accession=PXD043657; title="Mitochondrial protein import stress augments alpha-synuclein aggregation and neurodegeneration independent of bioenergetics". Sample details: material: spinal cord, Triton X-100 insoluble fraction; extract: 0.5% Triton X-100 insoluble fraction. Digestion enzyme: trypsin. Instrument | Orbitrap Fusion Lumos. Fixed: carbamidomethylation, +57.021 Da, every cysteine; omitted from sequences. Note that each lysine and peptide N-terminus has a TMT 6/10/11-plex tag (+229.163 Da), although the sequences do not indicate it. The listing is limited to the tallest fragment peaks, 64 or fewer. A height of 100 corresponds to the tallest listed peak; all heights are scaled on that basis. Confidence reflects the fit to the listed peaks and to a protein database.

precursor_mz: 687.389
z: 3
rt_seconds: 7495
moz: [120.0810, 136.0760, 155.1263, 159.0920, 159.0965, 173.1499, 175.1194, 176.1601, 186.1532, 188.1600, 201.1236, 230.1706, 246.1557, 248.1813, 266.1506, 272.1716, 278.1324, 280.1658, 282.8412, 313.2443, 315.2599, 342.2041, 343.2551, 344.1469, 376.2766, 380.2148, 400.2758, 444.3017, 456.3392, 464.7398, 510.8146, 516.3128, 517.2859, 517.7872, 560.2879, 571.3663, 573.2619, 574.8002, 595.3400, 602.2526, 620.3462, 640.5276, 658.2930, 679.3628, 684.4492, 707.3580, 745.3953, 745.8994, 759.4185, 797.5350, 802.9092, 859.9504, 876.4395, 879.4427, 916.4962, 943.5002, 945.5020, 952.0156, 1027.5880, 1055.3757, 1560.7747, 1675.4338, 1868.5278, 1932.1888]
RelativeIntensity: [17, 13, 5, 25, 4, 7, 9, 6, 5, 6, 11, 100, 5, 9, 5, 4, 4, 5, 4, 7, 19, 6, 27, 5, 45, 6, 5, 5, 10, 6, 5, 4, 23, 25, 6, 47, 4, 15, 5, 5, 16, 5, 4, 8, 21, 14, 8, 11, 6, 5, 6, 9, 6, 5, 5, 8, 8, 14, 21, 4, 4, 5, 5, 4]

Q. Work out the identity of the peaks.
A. 159.0920 is imm W; 230.1706 is whole tag; 246.1557 is y2++; 315.2599 is a1+; 342.2041 is int LDL; 343.2551 is b1+; 344.1469 is int IDD; 376.2766 is y1+; 380.2148 is y4-NH3++; 456.3392 is b2+; 517.2859 is y6++; 517.7872 is y6++ M+1; 571.3663 is b3+; 574.8002 is y7++; 620.3462 is y3+; 684.4492 is b4+; 745.3953 is y10++; 745.8994 is y10++ M+1; 759.4185 is y4-NH3+; 797.5350 is b5+; 802.9092 is y11++; 945.5020 is y5-NH3+; 1027.5880 is b7+

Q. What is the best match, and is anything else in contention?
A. ILDLIDDAWREDK
Confidence: high
Could also be: none

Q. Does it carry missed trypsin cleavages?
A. 1: after R10.

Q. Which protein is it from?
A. Anaphase-promoting complex subunit 13 (Anapc13, Q8R034), residues 11 to 23.

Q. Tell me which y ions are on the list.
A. y1, y2, y3, y6, y7, y10 and y11.